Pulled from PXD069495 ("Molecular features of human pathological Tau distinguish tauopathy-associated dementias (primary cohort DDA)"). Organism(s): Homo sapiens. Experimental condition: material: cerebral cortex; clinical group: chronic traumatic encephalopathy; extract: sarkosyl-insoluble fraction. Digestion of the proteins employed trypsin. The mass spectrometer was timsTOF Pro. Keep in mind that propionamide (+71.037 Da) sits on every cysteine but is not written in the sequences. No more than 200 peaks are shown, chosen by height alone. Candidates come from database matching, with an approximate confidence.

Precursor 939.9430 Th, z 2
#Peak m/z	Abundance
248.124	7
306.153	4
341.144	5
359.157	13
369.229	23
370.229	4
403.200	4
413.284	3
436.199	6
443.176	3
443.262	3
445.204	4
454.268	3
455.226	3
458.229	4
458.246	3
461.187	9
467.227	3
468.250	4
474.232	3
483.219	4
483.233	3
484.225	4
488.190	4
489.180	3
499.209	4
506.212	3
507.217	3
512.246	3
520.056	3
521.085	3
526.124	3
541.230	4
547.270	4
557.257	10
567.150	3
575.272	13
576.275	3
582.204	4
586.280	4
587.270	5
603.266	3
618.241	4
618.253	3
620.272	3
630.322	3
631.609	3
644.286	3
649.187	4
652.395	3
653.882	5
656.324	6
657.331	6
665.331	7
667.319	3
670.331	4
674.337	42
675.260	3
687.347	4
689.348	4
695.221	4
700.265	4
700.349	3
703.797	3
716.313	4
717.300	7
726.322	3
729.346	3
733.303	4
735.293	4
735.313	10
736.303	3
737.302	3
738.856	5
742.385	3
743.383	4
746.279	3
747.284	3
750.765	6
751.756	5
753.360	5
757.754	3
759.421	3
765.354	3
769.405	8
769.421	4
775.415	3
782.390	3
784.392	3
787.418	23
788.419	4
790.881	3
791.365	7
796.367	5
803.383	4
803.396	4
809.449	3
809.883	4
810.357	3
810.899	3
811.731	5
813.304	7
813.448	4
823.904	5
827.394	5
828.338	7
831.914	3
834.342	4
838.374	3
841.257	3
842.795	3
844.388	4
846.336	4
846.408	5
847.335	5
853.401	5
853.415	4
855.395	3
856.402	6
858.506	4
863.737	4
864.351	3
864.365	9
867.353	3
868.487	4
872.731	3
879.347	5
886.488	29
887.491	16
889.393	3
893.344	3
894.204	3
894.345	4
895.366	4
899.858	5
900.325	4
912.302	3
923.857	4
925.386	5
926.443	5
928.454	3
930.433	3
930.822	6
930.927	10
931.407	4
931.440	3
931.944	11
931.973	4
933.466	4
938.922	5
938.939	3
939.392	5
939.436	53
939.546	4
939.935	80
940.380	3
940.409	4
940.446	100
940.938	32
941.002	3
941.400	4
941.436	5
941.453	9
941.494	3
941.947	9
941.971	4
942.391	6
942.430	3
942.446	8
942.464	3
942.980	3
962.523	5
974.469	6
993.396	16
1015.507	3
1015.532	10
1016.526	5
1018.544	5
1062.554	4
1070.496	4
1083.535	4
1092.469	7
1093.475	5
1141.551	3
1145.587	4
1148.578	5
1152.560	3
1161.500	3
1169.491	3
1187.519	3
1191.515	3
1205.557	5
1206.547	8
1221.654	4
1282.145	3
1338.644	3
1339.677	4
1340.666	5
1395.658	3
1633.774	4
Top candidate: SEKETVIVEEQTEETQ (99%)
Elemental formula: C77H127N19O35; Calculated monoisotopic mass: 1877.8742 Da; Precursor mass error: -1.5 ppm; Protein match: Neurofilament heavy polypeptide (NEFH, P12036); Organism: Homo sapiens; Neutral mass: 1877.871 Da
Ion assignments: 248.124 is y2, 359.157 is y3-H2O, 461.187 is internal TEET, 488.190 is y4-H2O, 489.180 is y4-NH3, 506.212 is y4, 547.270 is a5, 557.257 is b5-H2O, 575.272 is b5, 576.275 is b5 M+1, 656.324 is b6-H2O, 674.337 is b6, 687.347 is b12 2+, 717.300 is y6-H2O, 735.313 is y6, 759.421 is a7, 769.405 is b7-H2O, 787.418 is b7, 788.419 is b7 M+1, 831.914 is y14 2+, 846.336 is y7-H2O, 847.335 is y7-NH3, 864.365 is y7, 868.487 is b8-H2O, 886.488 is b8, 887.491 is b8 M+1, 930.927 is prec-H2O 2+, 931.440 is prec-NH3 2+, 993.396 is y8, 1015.532 is b9, 1016.526 is b9 M+1, 1092.469 is y9, 1093.475 is y9 M+1, 1205.557 is y10